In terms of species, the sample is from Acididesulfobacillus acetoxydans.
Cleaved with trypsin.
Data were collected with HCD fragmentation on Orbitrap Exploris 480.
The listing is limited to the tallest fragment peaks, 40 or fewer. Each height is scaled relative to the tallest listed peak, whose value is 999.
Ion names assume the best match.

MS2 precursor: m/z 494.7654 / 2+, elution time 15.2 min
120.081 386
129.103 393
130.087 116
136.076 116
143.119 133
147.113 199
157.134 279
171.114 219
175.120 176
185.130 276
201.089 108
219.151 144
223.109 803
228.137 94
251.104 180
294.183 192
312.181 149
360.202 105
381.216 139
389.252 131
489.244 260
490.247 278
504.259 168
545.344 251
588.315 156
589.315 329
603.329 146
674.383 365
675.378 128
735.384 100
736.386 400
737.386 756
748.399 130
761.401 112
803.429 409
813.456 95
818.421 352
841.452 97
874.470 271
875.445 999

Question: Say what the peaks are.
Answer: y1 147.113 | y4 504.259 | y5 603.329 | y7 761.401 | y8 818.421 | y9 875.445 | b2 171.114 | b3 228.137 | y1-H2O 129.103 | y1-NH3 130.087 | a2 143.119

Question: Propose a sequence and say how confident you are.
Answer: LGGSAVNGWK
Conf.: confident
Lower-ranked matches: n/a
Probable second peptide in the scan: SYFVEANR/2 at m/z 493.24, with y1 175.120 | b2 251.104 | y3 360.202 | y4 489.244 | y5 588.315 | y6 735.384